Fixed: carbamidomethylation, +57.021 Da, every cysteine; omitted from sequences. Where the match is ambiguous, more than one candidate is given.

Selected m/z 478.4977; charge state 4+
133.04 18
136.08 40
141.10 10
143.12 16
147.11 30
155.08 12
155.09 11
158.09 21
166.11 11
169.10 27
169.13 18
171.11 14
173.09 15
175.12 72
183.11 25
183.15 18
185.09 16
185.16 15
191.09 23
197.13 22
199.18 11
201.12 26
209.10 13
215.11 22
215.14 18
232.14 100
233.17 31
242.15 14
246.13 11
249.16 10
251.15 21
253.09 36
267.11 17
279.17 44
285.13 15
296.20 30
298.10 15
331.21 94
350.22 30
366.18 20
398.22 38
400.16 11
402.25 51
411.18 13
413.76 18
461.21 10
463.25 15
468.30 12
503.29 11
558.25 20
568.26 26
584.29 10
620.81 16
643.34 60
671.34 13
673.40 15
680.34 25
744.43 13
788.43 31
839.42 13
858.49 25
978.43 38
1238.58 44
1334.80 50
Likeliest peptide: FLHCLPAFHDLGTAVGR
Est. probability: 0.99
Chemical formula: C87H131N25O22S | Share of listed intensity explained: 47% | Backbone bonds with an ion: 12 of 16 | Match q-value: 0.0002 | Source protein: Ornithine carbamoyltransferase (argF, A0ABY3YWB8) | Precursor neutral mass: 1909.962 Da | Stretches of unproven order: F1-H3, P6-A7, L11-G12
Fragment annotation:
175.12: y1
232.14: y2
331.21: y3
166.11: y3++
402.25: y4
503.29: y5
673.40: y7
788.43: y8
463.25: y9++
398.22: b3
558.25: b4
671.34: b5
839.42: b7
1238.58: b10
158.09: y1-NH3
215.11: y2-NH3
233.17: a2
643.34: a5
366.18: internal HDL
400.16: internal FHD
411.18: internal LHC
568.26: internal PAFHD
133.04: C(cam) immonium

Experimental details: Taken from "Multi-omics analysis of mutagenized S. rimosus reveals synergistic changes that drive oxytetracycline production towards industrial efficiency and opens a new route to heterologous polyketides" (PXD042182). The sample was sourced from Streptomyces rimosus subsp. rimosus. The sample: material: cells. Proteins were subjected to digestion with trypsin. The instrument used was Q Exactive HF. Fragments with a clear isotope pattern were recalculated as singly charged ions.